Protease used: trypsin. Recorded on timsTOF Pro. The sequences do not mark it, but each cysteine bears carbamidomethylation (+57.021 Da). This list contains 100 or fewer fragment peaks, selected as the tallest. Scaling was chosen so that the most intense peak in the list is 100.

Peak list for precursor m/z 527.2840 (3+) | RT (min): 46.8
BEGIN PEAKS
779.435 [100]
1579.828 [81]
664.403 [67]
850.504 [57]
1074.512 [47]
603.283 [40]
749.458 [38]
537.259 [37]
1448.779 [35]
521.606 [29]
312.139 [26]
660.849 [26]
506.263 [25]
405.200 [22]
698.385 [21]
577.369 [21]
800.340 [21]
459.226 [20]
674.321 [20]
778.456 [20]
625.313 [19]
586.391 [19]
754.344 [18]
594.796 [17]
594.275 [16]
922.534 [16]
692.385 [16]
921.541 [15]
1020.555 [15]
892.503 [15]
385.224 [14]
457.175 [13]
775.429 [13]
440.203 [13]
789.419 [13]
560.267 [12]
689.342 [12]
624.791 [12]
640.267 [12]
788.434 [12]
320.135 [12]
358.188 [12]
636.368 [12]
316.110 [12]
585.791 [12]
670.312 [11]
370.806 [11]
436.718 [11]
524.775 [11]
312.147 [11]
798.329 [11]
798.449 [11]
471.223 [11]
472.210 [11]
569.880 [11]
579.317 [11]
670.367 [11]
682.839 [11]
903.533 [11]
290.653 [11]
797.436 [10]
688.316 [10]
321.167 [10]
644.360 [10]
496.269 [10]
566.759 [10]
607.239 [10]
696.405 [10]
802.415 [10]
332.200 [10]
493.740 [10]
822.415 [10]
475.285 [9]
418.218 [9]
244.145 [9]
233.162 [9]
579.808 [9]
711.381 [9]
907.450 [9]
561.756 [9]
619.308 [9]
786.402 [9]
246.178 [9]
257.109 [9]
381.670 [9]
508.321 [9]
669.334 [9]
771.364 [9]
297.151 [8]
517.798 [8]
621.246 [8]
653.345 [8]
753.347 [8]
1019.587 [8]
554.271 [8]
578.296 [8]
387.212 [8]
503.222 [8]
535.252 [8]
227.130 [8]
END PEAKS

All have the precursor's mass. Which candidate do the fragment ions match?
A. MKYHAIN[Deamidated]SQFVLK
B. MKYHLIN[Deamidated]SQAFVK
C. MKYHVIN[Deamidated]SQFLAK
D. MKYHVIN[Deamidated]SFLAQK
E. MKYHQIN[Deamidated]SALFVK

E fits best.

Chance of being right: 99%
Peak identities:
779.435,y7
1579.828,p
664.403,y6
1074.512,b9
1448.779,y12
521.606,p-NH3+++
660.849,y11++
405.200,b3-H2O
577.369,y5
1020.555,y9
892.503,y8
560.267,b4
585.791,b10-NH3++
670.312,b5-H2O
579.317,y10++
688.316,b5
246.178,y2